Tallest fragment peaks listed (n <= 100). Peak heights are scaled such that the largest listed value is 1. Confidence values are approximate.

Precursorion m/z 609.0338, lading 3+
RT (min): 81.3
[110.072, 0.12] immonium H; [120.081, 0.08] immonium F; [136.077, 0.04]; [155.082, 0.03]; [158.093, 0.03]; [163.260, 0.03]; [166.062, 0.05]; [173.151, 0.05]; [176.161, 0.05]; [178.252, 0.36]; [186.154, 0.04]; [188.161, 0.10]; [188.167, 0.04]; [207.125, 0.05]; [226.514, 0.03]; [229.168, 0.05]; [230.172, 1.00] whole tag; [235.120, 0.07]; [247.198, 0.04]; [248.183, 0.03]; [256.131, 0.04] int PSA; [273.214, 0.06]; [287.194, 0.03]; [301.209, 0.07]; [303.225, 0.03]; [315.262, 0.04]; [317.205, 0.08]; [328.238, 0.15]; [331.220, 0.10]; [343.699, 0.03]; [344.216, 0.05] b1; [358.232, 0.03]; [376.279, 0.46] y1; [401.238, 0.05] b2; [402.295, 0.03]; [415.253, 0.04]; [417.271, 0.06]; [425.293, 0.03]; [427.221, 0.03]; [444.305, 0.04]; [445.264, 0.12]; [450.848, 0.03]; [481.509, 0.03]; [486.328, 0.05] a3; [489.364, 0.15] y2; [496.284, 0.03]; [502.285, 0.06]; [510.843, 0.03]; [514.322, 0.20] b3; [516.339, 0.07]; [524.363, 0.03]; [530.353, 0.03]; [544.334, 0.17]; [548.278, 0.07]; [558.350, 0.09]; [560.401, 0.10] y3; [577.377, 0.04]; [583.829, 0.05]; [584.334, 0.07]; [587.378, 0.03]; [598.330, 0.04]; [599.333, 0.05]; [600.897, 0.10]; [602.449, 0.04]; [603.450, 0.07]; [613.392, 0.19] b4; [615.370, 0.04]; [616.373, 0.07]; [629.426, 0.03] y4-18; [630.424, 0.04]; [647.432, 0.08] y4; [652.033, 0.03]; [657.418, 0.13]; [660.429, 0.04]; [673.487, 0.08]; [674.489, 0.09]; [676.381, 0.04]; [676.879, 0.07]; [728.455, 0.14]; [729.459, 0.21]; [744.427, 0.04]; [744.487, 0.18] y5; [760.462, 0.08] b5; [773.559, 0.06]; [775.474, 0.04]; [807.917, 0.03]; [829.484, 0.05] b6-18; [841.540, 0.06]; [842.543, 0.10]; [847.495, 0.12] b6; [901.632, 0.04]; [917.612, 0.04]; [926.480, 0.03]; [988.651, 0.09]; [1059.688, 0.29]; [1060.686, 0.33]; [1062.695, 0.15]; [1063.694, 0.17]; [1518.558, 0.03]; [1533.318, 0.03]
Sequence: (+229.16)-NGIVFSPHPSALK(+229.16) [very high, 99%]
Precursor mass error: +7.2 ppm; Share of listed intensity explained: 35%; Bond coverage: 11 of 12; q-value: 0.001; Residues whose order the peaks leave open: P7-H8

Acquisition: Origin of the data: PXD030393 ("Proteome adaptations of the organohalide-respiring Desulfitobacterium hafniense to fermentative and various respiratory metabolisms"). The sample derives from Desulfitobacterium hafniense DCB-2. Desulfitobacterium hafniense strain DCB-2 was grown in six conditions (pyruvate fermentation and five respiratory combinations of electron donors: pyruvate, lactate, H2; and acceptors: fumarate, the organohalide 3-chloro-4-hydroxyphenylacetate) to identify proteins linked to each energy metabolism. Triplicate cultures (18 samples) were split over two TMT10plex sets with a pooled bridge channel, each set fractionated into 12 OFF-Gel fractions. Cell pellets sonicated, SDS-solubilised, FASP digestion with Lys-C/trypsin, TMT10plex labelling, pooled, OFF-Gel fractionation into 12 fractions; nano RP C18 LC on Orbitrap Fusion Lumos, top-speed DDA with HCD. Sample conditions: strain: DCB-2; material: cells; extract: OFF-Gel peptide fraction; fraction: 12. The protease used was trypsin. Fragmentation by HCD; spectra measured on Orbitrap Fusion Lumos.